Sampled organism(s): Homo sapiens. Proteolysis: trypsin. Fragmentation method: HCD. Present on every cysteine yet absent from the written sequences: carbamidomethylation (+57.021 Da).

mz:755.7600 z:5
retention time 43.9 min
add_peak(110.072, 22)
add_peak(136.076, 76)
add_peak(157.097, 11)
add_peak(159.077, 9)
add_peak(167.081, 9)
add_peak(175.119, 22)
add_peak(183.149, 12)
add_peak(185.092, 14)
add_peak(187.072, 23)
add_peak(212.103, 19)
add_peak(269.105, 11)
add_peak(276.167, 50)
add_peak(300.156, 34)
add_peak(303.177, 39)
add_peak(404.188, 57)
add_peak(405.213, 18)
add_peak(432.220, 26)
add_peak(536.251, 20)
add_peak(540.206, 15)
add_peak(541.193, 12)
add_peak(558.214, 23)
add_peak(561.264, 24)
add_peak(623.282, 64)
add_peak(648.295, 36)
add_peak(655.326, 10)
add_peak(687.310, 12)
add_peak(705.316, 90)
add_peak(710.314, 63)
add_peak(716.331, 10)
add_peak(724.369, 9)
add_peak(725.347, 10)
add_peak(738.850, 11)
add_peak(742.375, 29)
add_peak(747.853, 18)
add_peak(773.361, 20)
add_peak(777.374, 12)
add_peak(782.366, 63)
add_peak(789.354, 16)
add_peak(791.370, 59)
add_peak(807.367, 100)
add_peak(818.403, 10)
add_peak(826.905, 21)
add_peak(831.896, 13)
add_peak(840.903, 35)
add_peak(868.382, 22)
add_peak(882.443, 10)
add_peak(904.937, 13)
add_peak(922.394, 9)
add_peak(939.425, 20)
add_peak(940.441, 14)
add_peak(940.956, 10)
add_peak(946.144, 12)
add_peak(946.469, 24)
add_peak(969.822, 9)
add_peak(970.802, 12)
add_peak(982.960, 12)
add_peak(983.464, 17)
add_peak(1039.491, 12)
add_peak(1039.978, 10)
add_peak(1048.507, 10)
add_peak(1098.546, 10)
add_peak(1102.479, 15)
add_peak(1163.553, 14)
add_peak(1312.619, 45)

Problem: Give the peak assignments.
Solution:
immonium H 110.072
immonium Y 136.076
internal-SA 159.077
y_1 175.119
internal-MH 269.105
y_2 303.177
y_3 432.220
y_4 561.264
y_5 648.295
y_6-H2O 687.310
y_6 705.316
y_12-H2O(2+) 716.331
b_6-H2O 724.369
y_12(2+) 725.347
b_13-H2O(2+) 738.850
b_6 742.375
b_13(2+) 747.853
b_14-H2O(2+) 782.366
b_14(2+) 791.370
b_15-H2O(2+) 831.896
b_15(2+) 840.903
y_7 868.382
b_16(2+) 904.937
y_8-NH3 922.394
y_8 939.425
b_18-H2O(2+) 982.960
b_18-NH3(2+) 983.464
b_19-H2O(2+) 1039.491
b_19(2+) 1048.507
y_9 1102.479
b_21(2+) 1163.553
y_11 1312.619

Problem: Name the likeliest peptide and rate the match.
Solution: ELERVDSGYRSAMSVQSSLVMHPIYAYGSEEQR
P(correct): 99%

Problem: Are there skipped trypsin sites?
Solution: No cut occurred after R4 and R10, so the count is 2.

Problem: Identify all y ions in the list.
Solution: y1, y2, y3, y4, y5, y6, y7, y8, y9, y11 and y12.